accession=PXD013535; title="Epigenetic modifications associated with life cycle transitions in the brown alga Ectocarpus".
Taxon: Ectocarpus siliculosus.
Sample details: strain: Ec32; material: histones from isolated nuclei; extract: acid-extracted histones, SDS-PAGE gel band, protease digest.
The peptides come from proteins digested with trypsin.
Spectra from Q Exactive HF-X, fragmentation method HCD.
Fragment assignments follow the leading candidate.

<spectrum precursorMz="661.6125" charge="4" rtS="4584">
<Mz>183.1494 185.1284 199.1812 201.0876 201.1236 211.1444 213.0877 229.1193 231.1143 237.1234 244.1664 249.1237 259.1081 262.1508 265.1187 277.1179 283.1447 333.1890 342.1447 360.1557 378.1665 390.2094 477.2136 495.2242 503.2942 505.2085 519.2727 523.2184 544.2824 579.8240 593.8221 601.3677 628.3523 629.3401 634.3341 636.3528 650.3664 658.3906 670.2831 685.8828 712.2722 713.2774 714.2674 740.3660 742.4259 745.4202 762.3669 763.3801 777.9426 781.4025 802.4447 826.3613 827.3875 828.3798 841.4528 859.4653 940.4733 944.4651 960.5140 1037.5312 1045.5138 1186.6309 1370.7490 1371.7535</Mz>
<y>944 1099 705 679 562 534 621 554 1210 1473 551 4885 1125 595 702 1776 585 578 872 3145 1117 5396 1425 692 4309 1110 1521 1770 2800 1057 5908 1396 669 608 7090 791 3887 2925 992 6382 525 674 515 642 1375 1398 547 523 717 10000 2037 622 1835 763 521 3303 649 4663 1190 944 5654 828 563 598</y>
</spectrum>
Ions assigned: {"244.1664": "y5++", "601.3677": "y7", "658.3906": "y8", "745.4202": "y9", "802.4447": "y10", "859.4653": "y11", "960.5140": "y12", "185.1284": "b2", "544.2824": "b10++", "1186.6309": "b11", "593.8221": "b11++", "650.3664": "b12++", "1370.7490": "b13", "685.8828": "b13++", "742.4259": "b14++", "777.9426": "b15++", "841.4528": "y11-H2O", "1371.7535": "b13 iso1"}
Matches:
1. LAALHPHFAEVLALAETGGSGGGGGLIK - 99%
Elemental formula: C119H191N33O35 | Share of listed intensity explained: 32% | Backbone bonds with an ion: 14 of 27 | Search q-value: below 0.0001 | Source protein: Phospholipase A-2-activating protein (Esi_0088_0027, D7G8A6) | Protein positions: 615-642 | Organism: Ectocarpus siliculosus | Neutral mass: 2642.421 Da | Order not shown by the fragments: L1-A2, A3-E10, G24-K28
Probably co-isolated: EFTYFMLGASR (2+), giving y2 262.1508, b2 277.1179, y3 333.1890, b3 378.1665, y4 390.2094, y5 503.2942, y6 634.3341, y7 781.4025, y8 944.4651, y9 1045.5138